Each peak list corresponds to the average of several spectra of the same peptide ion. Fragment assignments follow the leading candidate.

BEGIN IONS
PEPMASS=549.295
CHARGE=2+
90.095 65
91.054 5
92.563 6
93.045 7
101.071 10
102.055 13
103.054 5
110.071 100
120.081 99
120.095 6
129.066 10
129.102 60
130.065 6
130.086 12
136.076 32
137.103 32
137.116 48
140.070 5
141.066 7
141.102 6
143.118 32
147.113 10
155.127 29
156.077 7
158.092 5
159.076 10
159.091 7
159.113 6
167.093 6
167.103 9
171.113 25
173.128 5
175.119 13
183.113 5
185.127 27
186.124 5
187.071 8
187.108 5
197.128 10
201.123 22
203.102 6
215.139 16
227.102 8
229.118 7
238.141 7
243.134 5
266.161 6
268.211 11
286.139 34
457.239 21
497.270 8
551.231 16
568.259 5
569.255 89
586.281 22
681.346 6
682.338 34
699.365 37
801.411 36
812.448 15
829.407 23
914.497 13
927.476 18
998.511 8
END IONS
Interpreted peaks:
185.127 y1 +R(+10)
457.239 y4 +SNA
586.281 y5 +E
699.365 y6 +L
812.448 y7 +I
927.476 y8 +D
998.511 y9 +A
171.113 b2 +VA
286.139 b3 +D
569.255 y5-NH3
682.338 y6-NH3
143.118 a2
102.055 imm E
Match: VADILESNAR(+10) (very high)
Elemental formula: C39[13C]6H78N10[15N]4O17; Cleavages seen: 7 of 9; Protein match: Bifunctional aspartokinase/homoserine dehydrogenase 1 (thrA, P00561); Residues: 20-29; Residues whose order the peaks leave open: S7-A9

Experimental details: Sample organism: Escherichia coli. Fragmentation by HCD.